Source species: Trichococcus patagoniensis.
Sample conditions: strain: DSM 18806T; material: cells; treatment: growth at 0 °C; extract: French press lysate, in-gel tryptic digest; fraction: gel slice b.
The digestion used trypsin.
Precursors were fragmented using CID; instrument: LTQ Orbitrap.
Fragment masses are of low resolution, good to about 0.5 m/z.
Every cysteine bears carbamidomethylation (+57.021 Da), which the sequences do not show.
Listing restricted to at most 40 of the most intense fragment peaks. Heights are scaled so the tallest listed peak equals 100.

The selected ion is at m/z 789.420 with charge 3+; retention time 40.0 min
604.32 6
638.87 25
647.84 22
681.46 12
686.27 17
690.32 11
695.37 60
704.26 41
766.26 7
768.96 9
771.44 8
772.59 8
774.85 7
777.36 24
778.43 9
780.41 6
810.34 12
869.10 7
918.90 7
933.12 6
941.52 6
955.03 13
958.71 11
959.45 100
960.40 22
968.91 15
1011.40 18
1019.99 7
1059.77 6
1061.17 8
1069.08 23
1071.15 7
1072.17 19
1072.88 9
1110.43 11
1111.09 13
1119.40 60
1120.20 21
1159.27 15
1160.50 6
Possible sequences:
1) KTSISFFGTTHSIPDTMGIVVK, 99%
Elemental formula: C107H172N26O32S
Monoisotopic mass: 2365.2352 Da
Share of listed intensity explained: 66%
Bond coverage: 10 of 21
Protein match: Ribonuclease J (rnj, A0A2T5IRA8)
Location: 133-154
Measured neutral mass: 2365.238 Da
Ion assignments:
- 604.32: b11 2+
- 638.87: b12-H2O 2+
- 647.84: b12 2+
- 690.32: y13-H2O 2+
- 695.37: b13-H2O 2+
- 704.26: b13 2+
- 810.34: b15 2+
- 955.03: b18 2+
- 959.45: y9
- 960.40: y9 isotope
- 968.91: y18 2+
- 1011.40: b19 2+
- 1061.17: b20 2+
- 1069.08: y20 2+
- 1110.43: b21 2+ or y21-H2O 2+
- 1119.40: y21 2+
- 1159.27: y11